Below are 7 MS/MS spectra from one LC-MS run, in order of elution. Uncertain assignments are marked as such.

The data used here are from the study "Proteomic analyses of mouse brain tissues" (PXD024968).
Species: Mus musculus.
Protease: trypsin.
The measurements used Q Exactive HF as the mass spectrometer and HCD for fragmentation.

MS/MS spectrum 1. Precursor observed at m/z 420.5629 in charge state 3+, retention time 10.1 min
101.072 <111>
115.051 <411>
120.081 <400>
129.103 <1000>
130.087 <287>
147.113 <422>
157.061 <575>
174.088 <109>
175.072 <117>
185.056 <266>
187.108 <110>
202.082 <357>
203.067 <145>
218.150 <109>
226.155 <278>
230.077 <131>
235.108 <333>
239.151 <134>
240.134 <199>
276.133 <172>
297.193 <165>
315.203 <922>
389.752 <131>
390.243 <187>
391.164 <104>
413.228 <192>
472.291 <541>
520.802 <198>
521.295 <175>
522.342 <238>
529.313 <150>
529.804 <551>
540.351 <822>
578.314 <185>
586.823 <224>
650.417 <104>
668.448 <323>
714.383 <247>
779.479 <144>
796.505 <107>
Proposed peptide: SNN(deam)FQKPKPAK (confidence 85%) / SN(deam)NFQKPKPAK (confidence 10%)
Modifications: deamidation on N3
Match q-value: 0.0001
Neutral mass: 1258.667 Da
Fragment matches, assuming the first:
101.072: Q immonium
120.081: F immonium
129.103: y1-H2O
130.087: y1-NH3
147.113: y1
174.088: a2
185.056: b2-NH3
202.082: b2
218.150: y2
226.155: KP internal
230.077: NN(deam) internal
276.133: FQ internal
297.193: y3-H2O
315.203: y3
390.243: y7-NH3^2+
391.164: N(deam)FQ internal
472.291: y8^2+
521.295: y9-NH3^2+
529.804: y9^2+
540.351: y5
578.314: y10-NH3^2+
586.823: y10^2+
668.448: y6
779.479: y7-NH3
796.505: y7

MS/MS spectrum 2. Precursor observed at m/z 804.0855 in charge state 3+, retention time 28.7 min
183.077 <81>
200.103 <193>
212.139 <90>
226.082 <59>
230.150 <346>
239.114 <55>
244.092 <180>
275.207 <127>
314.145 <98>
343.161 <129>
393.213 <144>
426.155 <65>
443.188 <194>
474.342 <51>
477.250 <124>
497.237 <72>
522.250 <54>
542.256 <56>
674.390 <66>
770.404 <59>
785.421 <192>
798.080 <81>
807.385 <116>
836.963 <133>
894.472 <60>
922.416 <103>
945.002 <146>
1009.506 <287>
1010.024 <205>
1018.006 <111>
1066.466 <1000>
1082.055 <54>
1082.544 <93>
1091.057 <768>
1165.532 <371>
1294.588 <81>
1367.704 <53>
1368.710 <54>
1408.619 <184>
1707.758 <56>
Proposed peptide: not identified
Neutral mass: 2409.235 Da

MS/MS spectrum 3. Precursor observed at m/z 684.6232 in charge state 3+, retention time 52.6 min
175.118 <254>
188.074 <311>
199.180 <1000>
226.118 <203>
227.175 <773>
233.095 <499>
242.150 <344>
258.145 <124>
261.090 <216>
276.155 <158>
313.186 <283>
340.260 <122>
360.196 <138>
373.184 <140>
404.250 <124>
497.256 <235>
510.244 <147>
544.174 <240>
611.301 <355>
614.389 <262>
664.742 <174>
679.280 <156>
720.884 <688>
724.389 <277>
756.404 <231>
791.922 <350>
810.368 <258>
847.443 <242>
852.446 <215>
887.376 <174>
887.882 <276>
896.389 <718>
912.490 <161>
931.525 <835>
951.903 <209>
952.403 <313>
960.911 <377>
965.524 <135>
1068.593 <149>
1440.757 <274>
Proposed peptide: MEGDLNEMEIQLNHANR plus a calcium ion in place of two protons (+37.947 Da), site not determined (confidence 90%)
Neutral mass: 2050.848 Da
Fragment matches:
175.118: y1
233.095: a2
261.090: b2
360.196: y3
497.256: y4
611.301: y5
724.389: y6
810.368: y13^2+
852.446: y7
887.376: y15-H2O^2+
887.882: y15-NH3^2+
896.389: y15^2+
951.903: y16-H2O^2+
952.403: y16-NH3^2+
960.911: y16^2+
965.524: y8

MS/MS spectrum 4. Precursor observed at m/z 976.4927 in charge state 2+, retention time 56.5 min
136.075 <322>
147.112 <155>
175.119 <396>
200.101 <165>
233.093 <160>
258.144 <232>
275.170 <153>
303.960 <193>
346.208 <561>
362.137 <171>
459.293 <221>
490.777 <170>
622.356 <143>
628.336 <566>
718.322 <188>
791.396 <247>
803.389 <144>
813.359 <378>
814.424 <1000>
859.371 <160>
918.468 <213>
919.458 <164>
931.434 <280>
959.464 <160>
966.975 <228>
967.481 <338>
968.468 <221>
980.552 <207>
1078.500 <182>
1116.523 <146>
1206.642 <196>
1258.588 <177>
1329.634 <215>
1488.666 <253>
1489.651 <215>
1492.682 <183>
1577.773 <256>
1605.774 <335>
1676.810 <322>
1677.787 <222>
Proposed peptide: DSEEERIKEAAAYIAQK as its M+1 isotope (confidence 99%)
Modifications: none
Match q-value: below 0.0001
Species: Mus musculus
Neutral mass: 1950.971 Da (M+1 peak)
Fragment matches:
136.075: Y immonium
147.112: y1
200.101: AQ internal
258.144: y2-NH3
275.170: y2
346.208: y3
459.293: y4
622.356: y5
803.389: b14^2+
859.371: b7
918.468: y16^2+
966.975: precursor-H2O^2+
967.481: precursor-NH3^2+
1116.523: b9
1258.588: b11
1329.634: b12
1492.682: b13
1577.773: a14
1605.774: b14
1676.810: b15

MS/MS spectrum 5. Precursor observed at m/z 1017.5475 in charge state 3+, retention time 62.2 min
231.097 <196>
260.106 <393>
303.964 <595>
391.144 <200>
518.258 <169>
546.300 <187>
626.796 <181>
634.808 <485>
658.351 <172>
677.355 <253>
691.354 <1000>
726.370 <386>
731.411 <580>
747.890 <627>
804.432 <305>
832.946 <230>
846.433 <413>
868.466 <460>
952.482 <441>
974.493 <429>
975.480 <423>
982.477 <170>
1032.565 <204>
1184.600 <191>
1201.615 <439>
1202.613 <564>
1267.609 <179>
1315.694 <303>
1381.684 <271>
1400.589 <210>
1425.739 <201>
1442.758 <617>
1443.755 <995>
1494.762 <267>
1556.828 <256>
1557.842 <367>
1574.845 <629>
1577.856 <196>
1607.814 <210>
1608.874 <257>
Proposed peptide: FRGHLDNISNNLLIGAINIEN(deam)GKANSVR (confidence 90%)
Modifications: deamidation on N21
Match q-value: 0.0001
Species: Mus musculus
Neutral mass: 3049.621 Da
Fragment matches:
546.300: y5
634.808: b11^2+
658.351: y12^2+
691.354: b12^2+
726.370: b6
731.411: y7
747.890: b13^2+
804.432: b14^2+
832.946: b15^2+
846.433: y8
868.466: b16^2+
975.480: y9
1184.600: y11-H2O
1202.613: y11
1315.694: y12
1381.684: b12
1425.739: y14-H2O
1443.755: y14
1494.762: b13
1556.828: y15
1557.842: y15 13C

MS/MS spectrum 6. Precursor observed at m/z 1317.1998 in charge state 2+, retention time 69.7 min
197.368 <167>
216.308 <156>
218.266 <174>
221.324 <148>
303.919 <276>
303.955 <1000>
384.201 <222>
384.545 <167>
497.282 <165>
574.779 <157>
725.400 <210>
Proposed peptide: VFHILDKDKSGFIEEDELGSILK as its M+1 isotope (confidence 60%) / none of these (confidence 40%)
Neutral mass: 2632.385 Da (M+1 peak)
Fragment matches:
384.201: b3
497.282: b4
725.400: b6

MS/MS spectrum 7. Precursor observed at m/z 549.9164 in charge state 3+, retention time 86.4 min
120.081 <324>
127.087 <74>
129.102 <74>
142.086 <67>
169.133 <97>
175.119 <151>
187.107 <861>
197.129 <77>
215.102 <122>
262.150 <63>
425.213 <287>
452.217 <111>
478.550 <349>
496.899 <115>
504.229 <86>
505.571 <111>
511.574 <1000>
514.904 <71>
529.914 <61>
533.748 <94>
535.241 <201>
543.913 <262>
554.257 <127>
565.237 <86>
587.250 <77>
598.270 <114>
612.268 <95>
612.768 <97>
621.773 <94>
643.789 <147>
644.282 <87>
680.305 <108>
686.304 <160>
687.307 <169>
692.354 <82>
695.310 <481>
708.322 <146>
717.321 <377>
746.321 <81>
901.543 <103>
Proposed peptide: DVFLGTFLYEYSR + a calcium ion in place of two protons (+37.947 Da) (site open) (confidence 90%)
Species: Mus musculus
Neutral mass: 1646.727 Da
Fragment matches:
120.081: F immonium
175.119: y1
187.107: a2
215.102: b2
262.150: y2
425.213: y3
478.550: y11^3+
511.574: y12^3+
543.913: precursor-H2O^3+
587.250: y9^2+
643.789: y10^2+
708.322: y11-H2O^2+
717.321: y11^2+